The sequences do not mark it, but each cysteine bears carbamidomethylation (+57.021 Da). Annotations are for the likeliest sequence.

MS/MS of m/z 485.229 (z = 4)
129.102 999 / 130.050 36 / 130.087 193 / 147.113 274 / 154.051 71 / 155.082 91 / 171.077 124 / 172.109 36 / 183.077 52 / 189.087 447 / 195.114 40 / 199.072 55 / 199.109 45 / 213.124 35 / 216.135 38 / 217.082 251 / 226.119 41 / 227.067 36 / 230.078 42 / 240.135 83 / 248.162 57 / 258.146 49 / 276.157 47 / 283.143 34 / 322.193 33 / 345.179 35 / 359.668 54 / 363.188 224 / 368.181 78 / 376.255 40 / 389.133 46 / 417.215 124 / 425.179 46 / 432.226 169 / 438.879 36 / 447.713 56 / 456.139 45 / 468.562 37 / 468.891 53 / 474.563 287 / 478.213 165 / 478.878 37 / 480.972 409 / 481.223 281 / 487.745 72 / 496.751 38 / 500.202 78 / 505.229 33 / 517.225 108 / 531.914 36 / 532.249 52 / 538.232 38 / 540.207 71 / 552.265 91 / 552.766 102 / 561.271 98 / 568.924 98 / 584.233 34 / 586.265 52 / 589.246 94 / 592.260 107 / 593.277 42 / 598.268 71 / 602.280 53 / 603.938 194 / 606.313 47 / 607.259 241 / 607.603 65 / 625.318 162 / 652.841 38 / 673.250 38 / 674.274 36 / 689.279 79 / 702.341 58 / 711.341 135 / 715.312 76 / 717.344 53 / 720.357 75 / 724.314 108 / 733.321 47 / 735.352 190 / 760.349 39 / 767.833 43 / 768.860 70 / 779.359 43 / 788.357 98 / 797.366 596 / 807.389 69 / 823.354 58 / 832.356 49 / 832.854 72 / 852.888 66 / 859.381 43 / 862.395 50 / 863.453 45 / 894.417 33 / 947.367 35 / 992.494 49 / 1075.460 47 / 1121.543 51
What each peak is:
y1	147.11
y2	276.16
y3	363.19
y4	478.21
y5	607.26
y6	735.35
y6^2+	368.18
y7	863.45
y7^2+	432.23
y8	992.49
y8^2+	496.75
y9	1121.54
y9^2+	561.27
y10^2+	625.32
y10^3+	417.22
y12^2+	711.34
y12^3+	474.56
y13^2+	768.86
y14^2+	797.37
y14^3+	531.91
y16^3+	603.94
b2	216.14
b3	345.18
b5	517.23
b7	689.28
b10	1075.46
b10^2+	538.23
b11^2+	602.28
b14^2+	788.36
y1-18	129.10
y1-17	130.09
y2-18	258.15
y5-18	589.25
y6-18	717.34
y6-17^2+	359.67
y8-18^2+	487.75
y9-18^2+	552.27
y9-17^2+	552.77
y12-18^2+	702.34
y13-17^2+	760.35
y15-18^2+	852.89
b2-17	199.11
b5-17	500.20
b11-18^2+	593.28
b14-18^2+	779.36
b15-17^2+	823.35
p-17^4+	480.97
SE-28 internal	189.09
SE-18 internal	199.07
SE internal	217.08
GDG internal	230.08
SEGD internal	389.13
p-17^4+ iso1	481.22
y14^3+ iso1	532.25
Sequences that fit:
#1 KSEGDGDKEEKKEDSEK (confident, 99%)
Calculated mass: 1936.8862 Da
Matched intensity: 75%
From protein: Serrate RNA effector molecule homolog (SRRT, Q9BXP5)
Organism: Homo sapiens
Measured neutral mass: 1936.887 Da
Stretches of unproven order: G6-D7

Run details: Taxonomy: Homo sapiens. Sample conditions: clinical group: histologically normal; time: adult; material: natural killer cells; extract: SDS-PAGE gel protein fractionation; method: gel fractionation, LTQ Orbitrap Elite; fraction: 07. The protein sample was treated with trypsin for digestion. Fragmentation | HCD.